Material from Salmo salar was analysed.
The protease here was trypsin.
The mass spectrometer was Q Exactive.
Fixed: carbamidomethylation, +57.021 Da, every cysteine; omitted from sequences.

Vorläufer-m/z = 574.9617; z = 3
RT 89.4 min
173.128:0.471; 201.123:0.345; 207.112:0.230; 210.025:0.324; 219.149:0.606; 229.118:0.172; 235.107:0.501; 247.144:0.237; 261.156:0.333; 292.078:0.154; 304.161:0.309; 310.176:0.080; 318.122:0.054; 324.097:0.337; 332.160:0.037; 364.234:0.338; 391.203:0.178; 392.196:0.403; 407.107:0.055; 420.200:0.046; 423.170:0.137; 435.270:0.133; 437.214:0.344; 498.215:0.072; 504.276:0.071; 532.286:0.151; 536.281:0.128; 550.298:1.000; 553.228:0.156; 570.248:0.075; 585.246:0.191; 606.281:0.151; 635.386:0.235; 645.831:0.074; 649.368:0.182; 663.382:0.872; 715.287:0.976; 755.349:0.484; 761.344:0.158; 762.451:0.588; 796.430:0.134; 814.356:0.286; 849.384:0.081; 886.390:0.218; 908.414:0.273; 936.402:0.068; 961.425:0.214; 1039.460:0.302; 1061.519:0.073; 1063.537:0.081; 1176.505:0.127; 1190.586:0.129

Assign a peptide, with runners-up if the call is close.
ILHADIVFVFCM[+15.9949]NK (very high)

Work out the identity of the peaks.
261.156: y2, 364.234: b3, 435.270: b4, 437.214: LHAD internal, 532.286: b5-18, 550.298: b5, 635.386: a6, 663.382: b6, 715.287: y5, 762.451: b7, 814.356: y6, 961.425: y7

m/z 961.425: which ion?
The signal at m/z 961.425 corresponds to y7, namely the last 7 residues (FVFCMNK), charge 1+.

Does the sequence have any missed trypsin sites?
Count: 0.

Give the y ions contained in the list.
y2, y5, y6 and y7.

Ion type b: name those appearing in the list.
b3, b4, b5, b6 and b7.